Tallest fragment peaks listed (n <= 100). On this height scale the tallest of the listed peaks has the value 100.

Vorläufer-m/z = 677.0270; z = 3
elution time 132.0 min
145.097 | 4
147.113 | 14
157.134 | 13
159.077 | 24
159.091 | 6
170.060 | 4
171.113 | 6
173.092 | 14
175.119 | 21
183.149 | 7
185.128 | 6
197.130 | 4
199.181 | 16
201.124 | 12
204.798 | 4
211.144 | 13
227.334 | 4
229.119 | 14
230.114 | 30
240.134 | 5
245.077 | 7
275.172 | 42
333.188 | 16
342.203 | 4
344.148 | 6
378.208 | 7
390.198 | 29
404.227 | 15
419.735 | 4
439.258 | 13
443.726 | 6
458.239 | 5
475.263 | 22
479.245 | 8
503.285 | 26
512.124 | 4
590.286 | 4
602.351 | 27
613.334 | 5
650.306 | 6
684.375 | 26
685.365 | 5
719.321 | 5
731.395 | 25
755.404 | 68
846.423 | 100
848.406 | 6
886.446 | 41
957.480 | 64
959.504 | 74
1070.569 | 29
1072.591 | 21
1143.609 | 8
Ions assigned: y1 +K = 147.113; y3 +GA = 275.172; y4 +D = 390.198; y5 +L = 503.285; y6 +V = 602.351; y7 +E = 731.395; y8 +D = 846.423; y9 +L = 959.504; y10 +L = 1072.591; b7 = 613.334; b8 +A = 684.375; b9 +A = 755.404; b9++ = 378.208; b10 +M = 886.446; b10++ = 443.726; b11 +A = 957.480; b11++ = 479.245; b12 +L = 1070.569; y2-NH3 = 201.124; int(LA-CO) = 157.134; int(LA) = 185.128; int(LD) = 229.119; int(DE) = 245.077; int(LLD) = 342.203; int(DEV) = 344.148
Proposed peptide: KLADGGAAAMALLDEVLDGAK, 99%
Elemental formula: C87H149N23O30S; Cleavages seen: 13 of 20; Order not shown by the fragments: K1-A7, G19-A20

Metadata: The biological source of the sample is Paracoccus denitrificans PD1222. Experimental condition: strain: PD1222; material: cells; time: mid-exponential phase; extract: SDS lysate, tryptic peptides (SP3). Proteins were cut into peptides with trypsin. Spectra were acquired on Q Exactive.